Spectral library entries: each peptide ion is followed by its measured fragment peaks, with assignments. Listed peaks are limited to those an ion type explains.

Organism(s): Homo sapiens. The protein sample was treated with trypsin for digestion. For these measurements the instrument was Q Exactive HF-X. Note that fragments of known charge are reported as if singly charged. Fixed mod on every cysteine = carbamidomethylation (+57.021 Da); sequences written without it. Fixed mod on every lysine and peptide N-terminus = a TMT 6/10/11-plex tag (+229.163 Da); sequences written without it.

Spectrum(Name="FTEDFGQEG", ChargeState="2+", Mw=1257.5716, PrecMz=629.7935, moz=[101.071,102.055,120.081,186.087,187.071,205.082,205.097,230.170,258.108,315.130,349.243,377.238,478.286,579.336,607.329,704.345,722.356,841.430,869.424,926.446], height=[0.110,0.083,0.604,0.105,0.413,0.036,0.036,0.398,0.030,0.049,0.042,0.115,0.100,0.040,0.140,0.057,1.000,0.080,0.117,0.125], ann=["imm(Q)","imm(E)","imm(F)","GQ internal","y2-H2O","y2","FG internal","tag ion","QE internal","y3-H2O","a1","b1","b2","a3","b3","b4-H2O","b4","a5","b5","b6"])
ID confidence: 99%

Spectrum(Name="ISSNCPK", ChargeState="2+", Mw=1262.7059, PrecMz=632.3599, moz=[230.170,315.259,343.254,376.275,430.286,473.328,517.319,763.396,791.391,834.433,921.466,1263.714], height=[1.000,0.174,0.159,0.193,0.072,0.324,0.049,0.144,0.095,0.077,0.256,0.969], ann=["tag ion","a1","b1","y1","b2","y2","b3","a5","b5","y5","y6","parent"])
ID confidence: 98%